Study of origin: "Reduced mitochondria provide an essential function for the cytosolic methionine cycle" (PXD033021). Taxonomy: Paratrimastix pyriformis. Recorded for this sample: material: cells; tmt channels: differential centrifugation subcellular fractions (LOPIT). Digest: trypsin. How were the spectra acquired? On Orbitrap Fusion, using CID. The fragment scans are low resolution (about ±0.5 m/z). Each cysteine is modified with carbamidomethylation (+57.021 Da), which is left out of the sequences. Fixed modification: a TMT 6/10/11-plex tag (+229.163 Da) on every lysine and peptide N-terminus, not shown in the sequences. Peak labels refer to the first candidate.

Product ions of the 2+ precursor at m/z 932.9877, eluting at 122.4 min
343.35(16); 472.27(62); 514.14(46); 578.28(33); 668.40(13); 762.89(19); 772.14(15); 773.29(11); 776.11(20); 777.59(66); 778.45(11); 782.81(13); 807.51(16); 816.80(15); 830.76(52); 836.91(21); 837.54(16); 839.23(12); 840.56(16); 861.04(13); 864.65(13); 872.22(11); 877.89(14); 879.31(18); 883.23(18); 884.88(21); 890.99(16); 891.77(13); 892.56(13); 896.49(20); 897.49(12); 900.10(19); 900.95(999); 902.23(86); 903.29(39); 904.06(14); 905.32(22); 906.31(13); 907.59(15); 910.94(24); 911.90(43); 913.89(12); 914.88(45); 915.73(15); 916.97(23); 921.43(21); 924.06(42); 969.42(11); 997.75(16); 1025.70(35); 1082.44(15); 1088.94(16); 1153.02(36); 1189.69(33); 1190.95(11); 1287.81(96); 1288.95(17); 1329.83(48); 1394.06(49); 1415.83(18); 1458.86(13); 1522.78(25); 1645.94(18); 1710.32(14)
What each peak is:
578.28: y4
1522.78: y12
472.27: b2 +IE
1025.70: b7
1287.81: b9 +FD
1415.83: b10 +Q
924.06: p-H2O 2+
1288.95: b9 isotope
Sequences that fit:
1. IEPTLLEFDQQM[Oxidation]R	good, 90%
Mass error: +0.3 ppm | Bond coverage: 5 of 12 | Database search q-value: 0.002 | From protein: G10 protein (PAPYR_7700, A0ABQ8UCG4) | Position in protein: 18-30 | Order not fixed by the main ion series: P3-E7, F8-D9, Q11-R13